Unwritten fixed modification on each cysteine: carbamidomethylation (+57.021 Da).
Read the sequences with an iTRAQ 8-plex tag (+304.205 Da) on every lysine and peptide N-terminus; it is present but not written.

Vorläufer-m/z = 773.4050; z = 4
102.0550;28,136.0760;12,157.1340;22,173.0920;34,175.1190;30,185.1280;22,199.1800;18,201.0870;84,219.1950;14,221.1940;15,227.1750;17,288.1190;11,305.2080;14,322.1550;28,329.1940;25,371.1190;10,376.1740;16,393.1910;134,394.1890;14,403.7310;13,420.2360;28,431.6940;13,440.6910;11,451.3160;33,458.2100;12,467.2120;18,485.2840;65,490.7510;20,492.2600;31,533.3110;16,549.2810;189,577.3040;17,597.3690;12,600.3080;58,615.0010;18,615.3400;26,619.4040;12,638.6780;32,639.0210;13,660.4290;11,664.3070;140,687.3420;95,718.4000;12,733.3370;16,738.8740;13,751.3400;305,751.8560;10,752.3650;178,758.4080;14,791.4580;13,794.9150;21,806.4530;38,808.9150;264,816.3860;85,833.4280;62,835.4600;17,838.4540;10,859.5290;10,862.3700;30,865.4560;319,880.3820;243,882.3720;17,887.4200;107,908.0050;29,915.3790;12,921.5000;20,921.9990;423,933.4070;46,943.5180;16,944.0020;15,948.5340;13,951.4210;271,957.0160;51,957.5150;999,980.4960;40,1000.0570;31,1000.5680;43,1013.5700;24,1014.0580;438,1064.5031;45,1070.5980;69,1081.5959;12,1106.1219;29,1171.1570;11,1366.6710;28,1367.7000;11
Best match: DLGQN(deam)FVGTEHILLALIAESDGVAM(ox)R, probability 0.90; or DLGQ(deam)NFVGTEHILLALIAESDGVAM(ox)R, probability 0.05
The fragments leave the site open.
Modifications: deamidation on N5 and oxidation on M25
Calculated monoisotopic mass: 3089.6010 Da
Mass error: -3.3 ppm
Bond coverage: 20 of 25
Taxon: Phaeodactylum tricornutum
Precursor neutral mass: 3089.591 Da
Order not shown by the fragments: L2-Q4, V7-E10
Fragment ions, assuming the first: 102.06 is immonium E | 157.13 is int(LA-CO) | 173.09 is int(AE-CO) | 175.12 is y1 | 185.13 is int(LA) | 199.18 is int(IL-CO) | 201.09 is int(AE) | 227.18 is int(IL) | 288.12 is int(GTE) | 322.16 is y2 | 329.19 is y3-CH4SO | 376.17 is y7²⁺ | 393.19 is y3 | 420.24 is b1 | 431.69 is y8-H2O²⁺ | 440.69 is y8²⁺ | 467.21 is y9-H2O²⁺ | 485.28 is y5-CH4SO | 492.26 is y4 | 549.28 is y5 | 600.31 is y6-CH4SO | 664.31 is y6 | 687.34 is y7-CH4SO | 718.40 is b4 | 751.34 is y7 | 752.37 is b11²⁺ | 808.92 is b12²⁺ | 816.39 is y8-CH4SO | 833.43 is b5 | 862.37 is y8-H2O | 865.46 is b13²⁺ | 880.38 is y8 | 887.42 is y9-CH4SO | 922.00 is b14²⁺ | 933.41 is y9-H2O | 951.42 is y9 | 957.52 is b15²⁺ | 980.50 is b6 | 1014.06 is b16²⁺ | 1064.50 is y10 | 1070.60 is b17²⁺ | 1106.12 is b18²⁺ | 1366.67 is b10

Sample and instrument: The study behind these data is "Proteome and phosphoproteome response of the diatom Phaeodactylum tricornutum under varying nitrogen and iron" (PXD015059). Species sampled: Phaeodactylum tricornutum. The digest was prepared with trypsin. MS/MS acquired on LTQ Orbitrap Velos.